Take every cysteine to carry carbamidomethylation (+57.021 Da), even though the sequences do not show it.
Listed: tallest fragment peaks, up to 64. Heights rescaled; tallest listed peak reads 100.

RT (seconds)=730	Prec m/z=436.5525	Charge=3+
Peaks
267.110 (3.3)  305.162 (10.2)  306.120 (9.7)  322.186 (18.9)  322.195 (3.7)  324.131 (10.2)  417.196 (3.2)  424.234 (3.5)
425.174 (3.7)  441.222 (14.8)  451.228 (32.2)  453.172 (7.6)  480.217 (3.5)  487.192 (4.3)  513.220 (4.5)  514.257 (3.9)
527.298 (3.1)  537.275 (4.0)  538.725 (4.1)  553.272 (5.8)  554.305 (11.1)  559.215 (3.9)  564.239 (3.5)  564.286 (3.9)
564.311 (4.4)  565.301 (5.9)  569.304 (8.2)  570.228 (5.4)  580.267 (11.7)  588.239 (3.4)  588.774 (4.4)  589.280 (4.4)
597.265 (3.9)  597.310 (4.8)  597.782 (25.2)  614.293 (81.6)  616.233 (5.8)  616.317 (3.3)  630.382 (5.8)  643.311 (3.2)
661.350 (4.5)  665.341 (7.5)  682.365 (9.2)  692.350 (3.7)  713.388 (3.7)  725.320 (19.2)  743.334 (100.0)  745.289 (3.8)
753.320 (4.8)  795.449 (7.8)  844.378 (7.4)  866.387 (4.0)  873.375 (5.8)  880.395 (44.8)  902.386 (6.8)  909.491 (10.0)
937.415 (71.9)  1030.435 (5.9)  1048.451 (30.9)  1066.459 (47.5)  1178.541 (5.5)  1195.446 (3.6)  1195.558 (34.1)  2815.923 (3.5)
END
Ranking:
#1 LKEGHEYEFR (confidence 0.99)
Monoisotopic mass: 1306.6306 Da
Mass error: +3.9 ppm
Backbone bonds with an ion: 8 of 9
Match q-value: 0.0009
Order not shown by the fragments: F9-R10
Identified fragments:
m/z 322.186: y2
m/z 451.228: y3
m/z 614.293: y4
m/z 743.334: y5
m/z 880.395: y6
m/z 937.415: y7
m/z 1066.459: y8
m/z 597.782: y9²⁺
m/z 565.301: b5
m/z 305.162: y2-NH3
m/z 597.265: y4-NH3
m/z 725.320: y5-H2O
m/z 1048.451: y8-H2O
m/z 588.774: y9-H2O²⁺
m/z 267.110: internal HE
m/z 306.120: internal EGH-H2O
m/z 324.131: internal EGH
m/z 453.172: internal EGHE
m/z 487.192: internal GHEY
m/z 559.215: internal HEYE
m/z 589.280: y9-H2O²⁺ 13C

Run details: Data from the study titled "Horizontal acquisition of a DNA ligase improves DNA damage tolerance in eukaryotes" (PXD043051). The specimen is from Adineta vaga. Conditions of this sample: material: whole animal soluble protein extract. The proteins had been digested by trypsin. Spectrometer: timsTOF Pro.